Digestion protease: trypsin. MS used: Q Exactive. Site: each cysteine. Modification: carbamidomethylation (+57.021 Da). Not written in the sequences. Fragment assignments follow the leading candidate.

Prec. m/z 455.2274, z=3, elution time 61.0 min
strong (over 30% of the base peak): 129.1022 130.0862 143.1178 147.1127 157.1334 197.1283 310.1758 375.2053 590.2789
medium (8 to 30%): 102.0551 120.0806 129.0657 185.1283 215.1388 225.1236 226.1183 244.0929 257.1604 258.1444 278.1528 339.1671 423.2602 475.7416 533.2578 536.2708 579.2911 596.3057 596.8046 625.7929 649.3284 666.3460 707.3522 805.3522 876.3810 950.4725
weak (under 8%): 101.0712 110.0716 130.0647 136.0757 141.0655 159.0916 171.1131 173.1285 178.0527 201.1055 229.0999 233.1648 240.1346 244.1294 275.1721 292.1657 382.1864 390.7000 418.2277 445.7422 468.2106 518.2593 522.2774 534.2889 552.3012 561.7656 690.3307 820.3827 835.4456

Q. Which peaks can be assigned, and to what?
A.
- 147.1127: y1 +K
- 278.1528: y2 +M
- 375.2053: y3 +P
- 522.2774: y4 +F
- 579.2911: y5 +G
- 707.3522: y6 +Q
- 835.4456: y7 +K
- 418.2277: y7++
- 950.4725: y8 +D
- 475.7416: y8++
- 533.2578: y9++ +N[+0.9840]
- 561.7656: y10++ +G
- 590.2789: y11++ +G
- 625.7929: y12++ +A
- 185.1283: b2 +IA
- 129.1022: y1-H2O
- 130.0862: y1-NH3
- 690.3307: y6-NH3
- 157.1334: a2
- 101.0712: immonium Q
- 120.0806: immonium F

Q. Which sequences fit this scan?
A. IAGGN[+0.9840]DKQGFPMK
Certainty: very strong

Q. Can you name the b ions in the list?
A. b2.